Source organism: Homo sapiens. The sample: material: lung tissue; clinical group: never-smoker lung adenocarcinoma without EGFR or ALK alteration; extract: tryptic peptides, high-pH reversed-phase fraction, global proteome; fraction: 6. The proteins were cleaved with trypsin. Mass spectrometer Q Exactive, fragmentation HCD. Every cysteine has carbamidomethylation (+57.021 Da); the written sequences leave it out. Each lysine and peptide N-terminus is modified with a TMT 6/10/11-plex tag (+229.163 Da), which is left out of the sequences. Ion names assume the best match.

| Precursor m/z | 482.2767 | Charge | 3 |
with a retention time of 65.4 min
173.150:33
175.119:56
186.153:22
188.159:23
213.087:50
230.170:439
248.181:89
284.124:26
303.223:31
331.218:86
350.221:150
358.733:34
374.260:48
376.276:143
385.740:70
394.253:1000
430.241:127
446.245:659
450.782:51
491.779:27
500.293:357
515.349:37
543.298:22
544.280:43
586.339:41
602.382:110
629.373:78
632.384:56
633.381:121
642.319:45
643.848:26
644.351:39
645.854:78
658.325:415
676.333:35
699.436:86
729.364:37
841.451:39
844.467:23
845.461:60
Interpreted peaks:
  376.28 y1
  358.73 y4 2+
  394.25 y5 2+
  500.29 y7 2+
  331.22 b1
  446.25 b2
  543.30 b3
  658.33 b4
  729.36 b5
  515.35 y2-NH3
  602.38 y3-NH3
  699.44 y4-NH3
  350.22 y4-NH3 2+
  385.74 y5-NH3 2+
  491.78 y7-NH3 2+
  303.22 a1
  213.09 internal-DP
  284.12 internal-PDA
  230.17 cleaved tag
Interpretation: TDPDAPSRK
Certainty: secure
Next best: none close
Chemical formula: C56[13C]8H107N15[15N]2O20
Calculated mass: 1443.8087 Da
Share of listed intensity explained: 77%
Backbone bonds with an ion: 6 of 8
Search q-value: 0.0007
Protein match: Phosphatidylethanolamine-binding protein 1 (PEBP1, P30086)
Protein positions: 69-77
Observed mass: 1443.808 Da
Peptide ends: one end was not made by the enzyme
Order not shown by the fragments: P6-R8